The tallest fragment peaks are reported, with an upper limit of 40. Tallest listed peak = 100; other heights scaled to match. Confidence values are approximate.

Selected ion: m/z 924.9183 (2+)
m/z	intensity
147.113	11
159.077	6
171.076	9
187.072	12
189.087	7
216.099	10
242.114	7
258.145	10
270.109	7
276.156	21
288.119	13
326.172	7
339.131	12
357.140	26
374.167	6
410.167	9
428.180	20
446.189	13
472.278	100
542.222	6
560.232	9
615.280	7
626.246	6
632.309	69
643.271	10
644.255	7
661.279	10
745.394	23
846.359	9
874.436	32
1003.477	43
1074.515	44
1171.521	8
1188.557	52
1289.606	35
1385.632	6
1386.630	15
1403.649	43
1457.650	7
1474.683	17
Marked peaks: y1 at 147.113, a2 at 159.077, int(TS-18) at 171.076, b2 at 187.072, int(TS) at 189.087, int(NT) at 216.099, y2-18 at 258.145, b3-18 at 270.109, y2 at 276.156, b3 at 288.119, int(PVE) at 326.172, b4-18 at 357.140, int(TSAN) at 374.167, b5-18 at 428.180, b5 at 446.189, y4 at 472.278, b6-18 at 542.222, b6 at 560.232, y5-17 at 615.280, y5 at 632.309, b7-18 at 643.271, b7-17 at 644.255, b7 at 661.279, y6 at 745.394, b9 at 846.359, y7 at 874.436, y8 at 1003.477, y9 at 1074.515, y10-17 at 1171.521, y10 at 1188.557, y11 at 1289.606, y12-18 at 1385.632, y12-17 at 1386.630, y12 at 1403.649, y13-17 at 1457.650, y13 at 1474.683
Match: ADTSANTNAEEIC[Carbamidomethyl]PVEK (confidence 0.99)
Modifications: carbamidomethylation on C13
Calculated mass: 1847.8207 Da
Error: +0.7 ppm
Share of listed intensity explained: 96%
Backbone bonds with an ion: 14 of 16
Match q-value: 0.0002
Source protein: Lysine-specific demethylase PHF2 (PHF2, A0A8V1AHB5)
Observed mass: 1847.822 Da

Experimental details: Sample details: organism: Gallus gallus; fraction: high-pH fraction 7. The digest was prepared with trypsin. The fragmentation method was HCD, and the measurements were made on Q Exactive.